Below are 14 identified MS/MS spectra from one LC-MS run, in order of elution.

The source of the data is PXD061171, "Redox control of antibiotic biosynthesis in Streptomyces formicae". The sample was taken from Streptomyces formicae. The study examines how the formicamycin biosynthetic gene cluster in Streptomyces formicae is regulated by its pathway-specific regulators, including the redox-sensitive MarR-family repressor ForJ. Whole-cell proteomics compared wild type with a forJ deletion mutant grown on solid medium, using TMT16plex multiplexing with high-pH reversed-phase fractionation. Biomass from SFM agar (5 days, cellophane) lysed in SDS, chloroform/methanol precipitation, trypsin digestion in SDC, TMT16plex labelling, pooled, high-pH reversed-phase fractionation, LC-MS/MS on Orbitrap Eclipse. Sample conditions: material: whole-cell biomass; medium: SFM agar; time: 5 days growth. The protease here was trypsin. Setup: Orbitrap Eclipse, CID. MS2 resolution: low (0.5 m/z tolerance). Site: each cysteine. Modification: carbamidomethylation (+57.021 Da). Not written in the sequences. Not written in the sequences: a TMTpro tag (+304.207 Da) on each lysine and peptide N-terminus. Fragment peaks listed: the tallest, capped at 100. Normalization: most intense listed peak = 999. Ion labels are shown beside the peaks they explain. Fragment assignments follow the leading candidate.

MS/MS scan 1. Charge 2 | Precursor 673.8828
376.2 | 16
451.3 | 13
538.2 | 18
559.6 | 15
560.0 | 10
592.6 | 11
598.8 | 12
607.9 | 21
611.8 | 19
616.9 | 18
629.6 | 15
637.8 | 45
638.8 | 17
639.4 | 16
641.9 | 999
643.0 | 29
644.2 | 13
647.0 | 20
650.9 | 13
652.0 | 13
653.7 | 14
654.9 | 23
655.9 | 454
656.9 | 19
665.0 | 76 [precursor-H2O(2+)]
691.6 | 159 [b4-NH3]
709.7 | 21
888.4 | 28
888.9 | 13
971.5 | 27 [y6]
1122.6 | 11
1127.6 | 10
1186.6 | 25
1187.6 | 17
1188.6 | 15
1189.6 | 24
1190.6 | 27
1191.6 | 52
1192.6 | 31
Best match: AGM(ox)QTSK, fairly confident, 90%

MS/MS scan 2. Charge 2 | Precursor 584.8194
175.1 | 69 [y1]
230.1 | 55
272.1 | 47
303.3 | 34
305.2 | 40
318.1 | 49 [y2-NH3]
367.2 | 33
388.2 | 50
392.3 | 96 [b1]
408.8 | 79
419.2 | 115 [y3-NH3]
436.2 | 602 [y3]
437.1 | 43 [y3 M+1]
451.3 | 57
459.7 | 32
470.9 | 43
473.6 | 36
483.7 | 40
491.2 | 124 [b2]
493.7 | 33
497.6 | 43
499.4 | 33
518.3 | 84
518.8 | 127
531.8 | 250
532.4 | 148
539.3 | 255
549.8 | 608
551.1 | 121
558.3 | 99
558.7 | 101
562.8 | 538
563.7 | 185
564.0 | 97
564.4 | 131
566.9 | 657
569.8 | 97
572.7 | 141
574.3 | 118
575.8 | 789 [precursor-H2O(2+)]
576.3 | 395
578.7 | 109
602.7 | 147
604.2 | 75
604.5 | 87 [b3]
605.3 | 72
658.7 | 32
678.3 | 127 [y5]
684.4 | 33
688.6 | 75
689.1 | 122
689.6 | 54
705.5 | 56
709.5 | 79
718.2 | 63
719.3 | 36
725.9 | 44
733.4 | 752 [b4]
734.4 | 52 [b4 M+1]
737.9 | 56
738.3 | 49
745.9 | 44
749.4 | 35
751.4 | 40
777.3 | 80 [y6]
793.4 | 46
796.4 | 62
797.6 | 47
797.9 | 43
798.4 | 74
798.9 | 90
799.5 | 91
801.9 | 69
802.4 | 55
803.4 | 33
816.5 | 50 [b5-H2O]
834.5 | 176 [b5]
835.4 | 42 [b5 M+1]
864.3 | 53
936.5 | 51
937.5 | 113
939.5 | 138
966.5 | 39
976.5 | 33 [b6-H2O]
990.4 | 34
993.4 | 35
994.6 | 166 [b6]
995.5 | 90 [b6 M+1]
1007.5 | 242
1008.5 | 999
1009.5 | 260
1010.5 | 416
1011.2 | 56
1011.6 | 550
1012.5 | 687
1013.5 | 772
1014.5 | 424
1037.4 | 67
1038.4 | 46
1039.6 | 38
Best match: SVLETCR, confident, 99%

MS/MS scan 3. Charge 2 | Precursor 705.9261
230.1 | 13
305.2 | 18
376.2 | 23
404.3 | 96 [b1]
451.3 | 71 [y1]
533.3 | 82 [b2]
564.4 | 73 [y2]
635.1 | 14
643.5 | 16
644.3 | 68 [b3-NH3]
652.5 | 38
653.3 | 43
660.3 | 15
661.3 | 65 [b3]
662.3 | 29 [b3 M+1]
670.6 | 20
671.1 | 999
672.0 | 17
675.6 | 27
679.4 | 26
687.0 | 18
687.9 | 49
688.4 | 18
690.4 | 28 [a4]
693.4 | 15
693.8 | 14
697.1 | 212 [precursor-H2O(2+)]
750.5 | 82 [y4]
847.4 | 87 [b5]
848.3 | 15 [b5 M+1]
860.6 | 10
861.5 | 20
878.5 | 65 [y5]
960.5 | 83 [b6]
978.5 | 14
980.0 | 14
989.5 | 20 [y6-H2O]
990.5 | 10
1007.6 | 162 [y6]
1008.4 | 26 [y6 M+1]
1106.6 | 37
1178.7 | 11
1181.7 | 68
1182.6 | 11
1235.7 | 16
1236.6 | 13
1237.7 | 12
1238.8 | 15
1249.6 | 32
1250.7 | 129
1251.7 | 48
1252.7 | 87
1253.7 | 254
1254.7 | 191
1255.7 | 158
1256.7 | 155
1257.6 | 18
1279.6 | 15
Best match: VEQGELK, confident, 99%

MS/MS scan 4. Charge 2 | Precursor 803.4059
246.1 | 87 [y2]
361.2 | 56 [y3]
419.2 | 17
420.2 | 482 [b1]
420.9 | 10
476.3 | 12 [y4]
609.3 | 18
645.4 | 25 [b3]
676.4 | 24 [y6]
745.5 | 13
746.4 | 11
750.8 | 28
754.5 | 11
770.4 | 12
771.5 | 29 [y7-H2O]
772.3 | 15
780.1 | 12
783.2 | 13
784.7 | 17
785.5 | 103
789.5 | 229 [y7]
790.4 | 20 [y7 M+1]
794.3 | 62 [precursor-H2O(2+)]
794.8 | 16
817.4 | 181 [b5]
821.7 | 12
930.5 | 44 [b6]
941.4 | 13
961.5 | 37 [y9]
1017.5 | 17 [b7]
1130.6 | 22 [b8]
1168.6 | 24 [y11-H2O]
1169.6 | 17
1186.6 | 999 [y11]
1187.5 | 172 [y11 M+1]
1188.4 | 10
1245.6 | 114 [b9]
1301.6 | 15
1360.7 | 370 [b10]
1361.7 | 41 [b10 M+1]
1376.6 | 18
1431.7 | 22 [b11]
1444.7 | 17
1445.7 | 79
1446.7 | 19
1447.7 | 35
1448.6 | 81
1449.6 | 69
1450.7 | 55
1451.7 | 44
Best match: DPQGDISLDDAR, confident, 99%

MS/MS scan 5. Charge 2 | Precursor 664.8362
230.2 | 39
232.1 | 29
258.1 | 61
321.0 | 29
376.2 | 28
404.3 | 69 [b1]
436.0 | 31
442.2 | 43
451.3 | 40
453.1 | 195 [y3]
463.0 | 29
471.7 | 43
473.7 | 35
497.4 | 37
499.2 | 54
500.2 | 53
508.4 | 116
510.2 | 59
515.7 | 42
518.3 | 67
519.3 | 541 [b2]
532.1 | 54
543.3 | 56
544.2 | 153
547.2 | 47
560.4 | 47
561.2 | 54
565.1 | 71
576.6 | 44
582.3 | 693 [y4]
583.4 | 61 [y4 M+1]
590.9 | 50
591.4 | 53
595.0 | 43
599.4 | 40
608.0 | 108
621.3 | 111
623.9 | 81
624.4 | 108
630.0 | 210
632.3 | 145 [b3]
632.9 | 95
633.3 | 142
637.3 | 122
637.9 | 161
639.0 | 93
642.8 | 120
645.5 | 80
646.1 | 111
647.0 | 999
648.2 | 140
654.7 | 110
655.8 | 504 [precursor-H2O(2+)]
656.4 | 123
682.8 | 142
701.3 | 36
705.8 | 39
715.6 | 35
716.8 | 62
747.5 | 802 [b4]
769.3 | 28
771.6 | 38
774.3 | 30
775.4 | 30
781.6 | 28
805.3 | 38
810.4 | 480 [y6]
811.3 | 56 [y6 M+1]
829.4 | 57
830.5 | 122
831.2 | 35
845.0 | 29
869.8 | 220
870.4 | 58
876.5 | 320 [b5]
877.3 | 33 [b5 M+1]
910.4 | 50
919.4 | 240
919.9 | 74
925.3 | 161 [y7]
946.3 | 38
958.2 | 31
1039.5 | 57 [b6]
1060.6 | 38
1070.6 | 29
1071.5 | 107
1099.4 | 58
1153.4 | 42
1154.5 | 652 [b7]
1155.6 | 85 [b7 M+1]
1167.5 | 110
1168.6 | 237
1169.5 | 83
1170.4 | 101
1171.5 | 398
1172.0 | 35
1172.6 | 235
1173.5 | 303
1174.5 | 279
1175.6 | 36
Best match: VDLDEYDR, confident, 99%

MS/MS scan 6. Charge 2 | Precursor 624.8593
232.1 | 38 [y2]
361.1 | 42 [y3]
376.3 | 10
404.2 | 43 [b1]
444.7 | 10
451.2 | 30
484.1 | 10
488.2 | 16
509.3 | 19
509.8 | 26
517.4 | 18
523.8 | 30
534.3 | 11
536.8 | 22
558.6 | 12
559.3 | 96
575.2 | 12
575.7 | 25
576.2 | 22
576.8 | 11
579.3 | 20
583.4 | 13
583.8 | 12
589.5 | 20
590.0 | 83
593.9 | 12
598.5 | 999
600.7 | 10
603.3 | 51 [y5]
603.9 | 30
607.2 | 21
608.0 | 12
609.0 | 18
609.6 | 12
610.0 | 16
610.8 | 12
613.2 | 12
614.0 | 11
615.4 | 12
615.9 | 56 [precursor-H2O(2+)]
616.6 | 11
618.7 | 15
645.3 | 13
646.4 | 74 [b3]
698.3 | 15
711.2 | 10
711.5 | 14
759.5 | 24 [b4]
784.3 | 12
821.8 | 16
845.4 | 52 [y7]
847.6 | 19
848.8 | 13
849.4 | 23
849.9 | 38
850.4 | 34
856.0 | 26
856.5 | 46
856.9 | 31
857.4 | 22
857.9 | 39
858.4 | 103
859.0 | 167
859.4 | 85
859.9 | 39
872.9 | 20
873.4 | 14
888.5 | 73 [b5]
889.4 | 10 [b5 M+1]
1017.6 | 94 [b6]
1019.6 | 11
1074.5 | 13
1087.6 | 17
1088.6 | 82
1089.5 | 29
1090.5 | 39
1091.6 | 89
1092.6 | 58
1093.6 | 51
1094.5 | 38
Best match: VIELEEGR, fairly confident, 90%

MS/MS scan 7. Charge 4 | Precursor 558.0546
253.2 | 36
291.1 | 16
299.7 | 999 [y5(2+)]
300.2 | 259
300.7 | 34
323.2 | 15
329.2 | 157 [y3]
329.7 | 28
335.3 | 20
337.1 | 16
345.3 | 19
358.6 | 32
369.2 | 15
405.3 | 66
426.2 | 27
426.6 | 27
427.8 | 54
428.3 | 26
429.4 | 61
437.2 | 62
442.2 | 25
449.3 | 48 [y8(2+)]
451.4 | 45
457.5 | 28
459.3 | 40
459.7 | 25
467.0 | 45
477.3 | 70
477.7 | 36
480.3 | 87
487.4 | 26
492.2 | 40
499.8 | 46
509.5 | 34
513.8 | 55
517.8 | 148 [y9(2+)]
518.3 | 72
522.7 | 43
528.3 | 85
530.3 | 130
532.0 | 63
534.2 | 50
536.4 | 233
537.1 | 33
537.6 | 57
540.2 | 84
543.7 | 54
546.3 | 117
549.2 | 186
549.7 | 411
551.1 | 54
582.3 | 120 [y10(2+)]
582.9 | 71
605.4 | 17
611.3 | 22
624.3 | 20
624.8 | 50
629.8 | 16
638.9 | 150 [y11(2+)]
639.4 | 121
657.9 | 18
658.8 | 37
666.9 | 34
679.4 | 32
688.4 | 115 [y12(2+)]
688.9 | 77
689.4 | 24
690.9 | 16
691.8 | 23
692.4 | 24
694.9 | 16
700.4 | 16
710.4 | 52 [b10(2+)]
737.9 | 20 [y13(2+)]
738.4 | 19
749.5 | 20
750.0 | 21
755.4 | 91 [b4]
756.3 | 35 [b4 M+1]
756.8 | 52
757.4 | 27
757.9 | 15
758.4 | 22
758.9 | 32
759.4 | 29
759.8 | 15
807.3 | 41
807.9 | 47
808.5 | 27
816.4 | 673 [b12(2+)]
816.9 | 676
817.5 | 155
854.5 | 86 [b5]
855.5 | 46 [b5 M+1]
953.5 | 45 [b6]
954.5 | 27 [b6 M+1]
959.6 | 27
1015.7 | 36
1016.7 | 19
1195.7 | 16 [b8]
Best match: EGTYVVLEHSPDLRPGR, confident, 99%

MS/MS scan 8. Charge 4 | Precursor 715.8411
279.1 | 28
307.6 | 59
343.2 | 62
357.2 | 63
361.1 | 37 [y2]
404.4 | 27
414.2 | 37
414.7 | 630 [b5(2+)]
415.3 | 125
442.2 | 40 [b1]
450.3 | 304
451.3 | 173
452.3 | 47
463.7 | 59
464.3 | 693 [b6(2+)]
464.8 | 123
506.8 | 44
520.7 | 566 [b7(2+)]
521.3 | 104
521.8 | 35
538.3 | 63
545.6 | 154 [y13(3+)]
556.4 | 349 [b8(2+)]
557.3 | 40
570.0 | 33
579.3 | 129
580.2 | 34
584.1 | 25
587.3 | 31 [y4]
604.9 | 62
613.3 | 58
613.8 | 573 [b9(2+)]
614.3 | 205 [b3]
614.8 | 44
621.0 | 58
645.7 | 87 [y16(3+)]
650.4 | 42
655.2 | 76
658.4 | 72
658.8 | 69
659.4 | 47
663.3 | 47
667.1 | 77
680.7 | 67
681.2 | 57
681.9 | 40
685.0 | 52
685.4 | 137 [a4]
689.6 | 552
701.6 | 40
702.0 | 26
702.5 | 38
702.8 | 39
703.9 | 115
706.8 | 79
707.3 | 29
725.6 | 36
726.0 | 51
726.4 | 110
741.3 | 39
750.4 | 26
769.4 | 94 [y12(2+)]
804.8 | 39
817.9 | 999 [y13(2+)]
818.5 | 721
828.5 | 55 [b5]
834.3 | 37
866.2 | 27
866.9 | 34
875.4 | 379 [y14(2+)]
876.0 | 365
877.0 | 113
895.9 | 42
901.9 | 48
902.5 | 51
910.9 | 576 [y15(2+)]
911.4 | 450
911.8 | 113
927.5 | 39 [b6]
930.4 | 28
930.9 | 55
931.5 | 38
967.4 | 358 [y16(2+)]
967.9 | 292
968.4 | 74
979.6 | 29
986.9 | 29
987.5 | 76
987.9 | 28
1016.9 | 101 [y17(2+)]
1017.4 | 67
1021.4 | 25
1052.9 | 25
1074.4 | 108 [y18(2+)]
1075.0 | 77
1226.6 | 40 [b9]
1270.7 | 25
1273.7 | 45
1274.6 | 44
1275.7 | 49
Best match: HDGVDVLADPGTFCYHGQPEWR, confident, 99%

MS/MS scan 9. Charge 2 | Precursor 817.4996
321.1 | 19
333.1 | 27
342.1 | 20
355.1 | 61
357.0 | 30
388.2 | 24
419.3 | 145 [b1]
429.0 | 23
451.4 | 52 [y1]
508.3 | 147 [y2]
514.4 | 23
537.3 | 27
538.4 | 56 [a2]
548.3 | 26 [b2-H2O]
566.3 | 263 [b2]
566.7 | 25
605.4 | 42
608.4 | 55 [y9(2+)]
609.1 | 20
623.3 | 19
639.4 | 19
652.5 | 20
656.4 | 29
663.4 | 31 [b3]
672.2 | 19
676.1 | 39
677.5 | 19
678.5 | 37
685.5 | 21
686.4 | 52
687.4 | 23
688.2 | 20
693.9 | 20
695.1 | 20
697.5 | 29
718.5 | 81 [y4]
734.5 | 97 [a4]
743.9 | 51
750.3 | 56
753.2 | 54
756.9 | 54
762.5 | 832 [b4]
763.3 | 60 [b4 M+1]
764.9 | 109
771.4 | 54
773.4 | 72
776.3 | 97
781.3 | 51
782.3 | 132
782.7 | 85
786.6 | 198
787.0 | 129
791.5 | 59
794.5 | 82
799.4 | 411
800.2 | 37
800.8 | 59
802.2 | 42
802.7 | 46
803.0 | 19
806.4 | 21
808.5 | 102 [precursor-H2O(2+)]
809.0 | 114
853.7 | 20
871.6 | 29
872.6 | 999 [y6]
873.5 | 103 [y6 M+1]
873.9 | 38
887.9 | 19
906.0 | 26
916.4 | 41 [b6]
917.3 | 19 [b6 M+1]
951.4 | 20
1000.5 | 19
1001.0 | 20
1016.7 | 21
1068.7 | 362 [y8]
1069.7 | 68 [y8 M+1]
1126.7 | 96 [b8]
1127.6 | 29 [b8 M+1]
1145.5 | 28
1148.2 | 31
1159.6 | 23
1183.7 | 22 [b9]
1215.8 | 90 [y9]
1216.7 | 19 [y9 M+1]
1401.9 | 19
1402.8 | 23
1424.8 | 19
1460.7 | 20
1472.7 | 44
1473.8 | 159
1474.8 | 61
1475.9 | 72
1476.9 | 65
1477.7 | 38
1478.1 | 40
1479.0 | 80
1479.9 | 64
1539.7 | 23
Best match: NFPVPGPIGK, confident, 99%

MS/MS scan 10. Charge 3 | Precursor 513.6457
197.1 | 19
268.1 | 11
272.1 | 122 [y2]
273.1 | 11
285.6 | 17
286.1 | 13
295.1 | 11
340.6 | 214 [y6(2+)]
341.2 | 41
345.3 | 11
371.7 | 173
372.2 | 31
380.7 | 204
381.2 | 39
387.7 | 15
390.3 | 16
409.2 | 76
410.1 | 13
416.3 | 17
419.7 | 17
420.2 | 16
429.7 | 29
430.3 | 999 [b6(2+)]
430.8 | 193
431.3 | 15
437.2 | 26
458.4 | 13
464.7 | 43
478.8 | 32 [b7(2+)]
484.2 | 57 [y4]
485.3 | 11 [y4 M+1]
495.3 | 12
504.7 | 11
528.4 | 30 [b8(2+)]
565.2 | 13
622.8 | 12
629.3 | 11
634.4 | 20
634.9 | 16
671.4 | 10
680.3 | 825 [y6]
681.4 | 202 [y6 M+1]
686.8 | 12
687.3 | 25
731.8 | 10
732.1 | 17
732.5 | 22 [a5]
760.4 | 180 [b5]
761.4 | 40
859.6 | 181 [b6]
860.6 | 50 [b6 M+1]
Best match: ALLSAVPVPDPR, fairly confident, 90%

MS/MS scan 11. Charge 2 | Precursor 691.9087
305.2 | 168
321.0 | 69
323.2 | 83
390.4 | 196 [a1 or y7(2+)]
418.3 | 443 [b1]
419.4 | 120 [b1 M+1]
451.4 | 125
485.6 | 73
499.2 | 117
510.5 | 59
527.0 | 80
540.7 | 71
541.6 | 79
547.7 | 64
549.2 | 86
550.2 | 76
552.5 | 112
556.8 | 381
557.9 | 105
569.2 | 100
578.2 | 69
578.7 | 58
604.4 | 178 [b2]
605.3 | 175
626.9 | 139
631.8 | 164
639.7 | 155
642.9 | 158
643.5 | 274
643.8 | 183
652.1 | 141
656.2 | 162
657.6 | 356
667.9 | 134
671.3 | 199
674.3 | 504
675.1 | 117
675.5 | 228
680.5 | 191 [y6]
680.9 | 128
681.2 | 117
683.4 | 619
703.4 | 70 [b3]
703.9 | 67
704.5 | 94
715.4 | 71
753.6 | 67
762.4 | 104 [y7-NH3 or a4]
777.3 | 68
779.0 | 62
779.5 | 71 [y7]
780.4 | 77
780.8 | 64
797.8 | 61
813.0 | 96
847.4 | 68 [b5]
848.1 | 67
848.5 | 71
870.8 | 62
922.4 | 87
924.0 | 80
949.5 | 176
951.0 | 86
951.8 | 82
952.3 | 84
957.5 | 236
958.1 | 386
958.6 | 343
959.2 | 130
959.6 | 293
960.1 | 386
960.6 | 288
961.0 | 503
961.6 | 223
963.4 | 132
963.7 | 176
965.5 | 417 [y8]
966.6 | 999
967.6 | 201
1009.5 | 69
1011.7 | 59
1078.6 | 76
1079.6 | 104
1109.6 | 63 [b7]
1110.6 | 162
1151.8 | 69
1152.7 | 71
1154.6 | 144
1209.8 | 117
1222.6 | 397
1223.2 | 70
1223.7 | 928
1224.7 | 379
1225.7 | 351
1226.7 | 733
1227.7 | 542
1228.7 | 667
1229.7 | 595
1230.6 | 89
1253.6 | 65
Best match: IWVSGYVVR, fairly confident, 90%

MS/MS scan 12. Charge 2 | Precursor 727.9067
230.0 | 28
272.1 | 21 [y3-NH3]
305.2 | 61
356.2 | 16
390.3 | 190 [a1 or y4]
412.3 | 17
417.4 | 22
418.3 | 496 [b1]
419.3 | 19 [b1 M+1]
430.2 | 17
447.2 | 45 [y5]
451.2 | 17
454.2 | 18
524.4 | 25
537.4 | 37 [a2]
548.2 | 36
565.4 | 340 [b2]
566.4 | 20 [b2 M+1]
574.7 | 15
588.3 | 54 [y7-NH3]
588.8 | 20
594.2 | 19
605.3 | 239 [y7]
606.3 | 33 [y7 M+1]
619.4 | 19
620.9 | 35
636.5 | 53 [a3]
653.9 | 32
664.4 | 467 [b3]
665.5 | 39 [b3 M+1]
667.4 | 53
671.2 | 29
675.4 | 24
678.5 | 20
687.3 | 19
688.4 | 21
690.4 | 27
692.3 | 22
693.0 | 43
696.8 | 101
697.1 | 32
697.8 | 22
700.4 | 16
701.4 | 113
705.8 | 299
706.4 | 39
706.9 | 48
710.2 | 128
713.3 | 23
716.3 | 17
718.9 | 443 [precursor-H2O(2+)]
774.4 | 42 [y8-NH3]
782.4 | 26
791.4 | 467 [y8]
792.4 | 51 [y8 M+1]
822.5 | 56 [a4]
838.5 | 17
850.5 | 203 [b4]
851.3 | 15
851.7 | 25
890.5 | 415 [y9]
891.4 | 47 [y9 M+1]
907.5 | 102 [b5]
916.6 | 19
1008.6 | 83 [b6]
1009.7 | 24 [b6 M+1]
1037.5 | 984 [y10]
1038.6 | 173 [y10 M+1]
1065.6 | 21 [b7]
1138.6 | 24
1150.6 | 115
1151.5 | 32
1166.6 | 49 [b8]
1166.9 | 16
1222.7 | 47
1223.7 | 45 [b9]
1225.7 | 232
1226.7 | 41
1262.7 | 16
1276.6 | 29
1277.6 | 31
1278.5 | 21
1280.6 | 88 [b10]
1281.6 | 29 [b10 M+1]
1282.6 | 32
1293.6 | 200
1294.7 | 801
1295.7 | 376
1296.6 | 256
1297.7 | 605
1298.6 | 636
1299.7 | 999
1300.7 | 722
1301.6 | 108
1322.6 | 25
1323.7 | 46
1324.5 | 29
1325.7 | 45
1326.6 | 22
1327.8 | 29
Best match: LFVWGTGTGGR, confident, 99%

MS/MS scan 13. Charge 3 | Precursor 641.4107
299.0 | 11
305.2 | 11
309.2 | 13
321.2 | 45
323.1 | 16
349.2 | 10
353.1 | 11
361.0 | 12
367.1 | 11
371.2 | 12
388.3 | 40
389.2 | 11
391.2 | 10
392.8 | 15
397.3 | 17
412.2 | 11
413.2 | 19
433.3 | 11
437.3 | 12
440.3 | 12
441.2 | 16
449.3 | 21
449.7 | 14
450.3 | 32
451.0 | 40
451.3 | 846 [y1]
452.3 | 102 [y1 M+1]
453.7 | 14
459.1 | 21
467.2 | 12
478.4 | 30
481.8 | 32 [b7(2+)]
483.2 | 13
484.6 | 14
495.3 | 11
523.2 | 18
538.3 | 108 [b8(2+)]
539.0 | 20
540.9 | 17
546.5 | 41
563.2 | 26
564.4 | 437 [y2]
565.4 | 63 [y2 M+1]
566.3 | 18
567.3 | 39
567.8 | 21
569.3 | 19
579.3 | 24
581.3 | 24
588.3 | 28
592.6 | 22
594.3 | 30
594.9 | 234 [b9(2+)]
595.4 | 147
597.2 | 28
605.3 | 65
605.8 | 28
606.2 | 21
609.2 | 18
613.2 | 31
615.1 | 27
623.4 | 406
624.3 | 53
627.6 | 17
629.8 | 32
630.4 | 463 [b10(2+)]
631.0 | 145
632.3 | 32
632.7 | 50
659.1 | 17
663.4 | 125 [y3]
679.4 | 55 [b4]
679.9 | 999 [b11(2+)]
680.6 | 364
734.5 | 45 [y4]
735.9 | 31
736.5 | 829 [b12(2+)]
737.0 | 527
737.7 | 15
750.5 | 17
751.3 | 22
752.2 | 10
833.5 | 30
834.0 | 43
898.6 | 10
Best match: GTDTLVALLAVLK, confident, 99%

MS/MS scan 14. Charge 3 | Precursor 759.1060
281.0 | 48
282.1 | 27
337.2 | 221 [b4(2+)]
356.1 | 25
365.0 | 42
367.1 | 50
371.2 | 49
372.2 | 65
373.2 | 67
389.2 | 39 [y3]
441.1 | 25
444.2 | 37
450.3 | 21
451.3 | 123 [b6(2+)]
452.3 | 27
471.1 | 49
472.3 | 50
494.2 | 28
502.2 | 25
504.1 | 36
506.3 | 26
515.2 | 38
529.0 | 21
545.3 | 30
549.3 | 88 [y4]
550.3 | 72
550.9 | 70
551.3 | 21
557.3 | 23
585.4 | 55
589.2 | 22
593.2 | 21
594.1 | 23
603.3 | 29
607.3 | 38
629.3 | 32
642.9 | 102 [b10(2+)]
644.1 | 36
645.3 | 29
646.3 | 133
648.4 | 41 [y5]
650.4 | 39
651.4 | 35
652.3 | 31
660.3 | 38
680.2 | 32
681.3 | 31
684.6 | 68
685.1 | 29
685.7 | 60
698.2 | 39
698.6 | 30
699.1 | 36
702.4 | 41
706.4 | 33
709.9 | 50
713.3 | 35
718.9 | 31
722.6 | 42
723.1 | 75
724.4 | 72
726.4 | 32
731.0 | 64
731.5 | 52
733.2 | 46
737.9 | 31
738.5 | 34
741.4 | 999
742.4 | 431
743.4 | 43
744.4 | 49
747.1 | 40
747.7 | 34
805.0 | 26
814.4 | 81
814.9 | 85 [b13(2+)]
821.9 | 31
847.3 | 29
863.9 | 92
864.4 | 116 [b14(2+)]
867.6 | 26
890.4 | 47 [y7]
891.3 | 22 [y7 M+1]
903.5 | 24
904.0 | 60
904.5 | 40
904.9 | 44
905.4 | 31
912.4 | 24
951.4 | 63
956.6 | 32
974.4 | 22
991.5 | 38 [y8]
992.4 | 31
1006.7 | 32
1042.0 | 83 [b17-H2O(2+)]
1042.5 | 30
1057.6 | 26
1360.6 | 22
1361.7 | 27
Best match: VLGVLNEALATEIVCTLR, fairly confident, 90%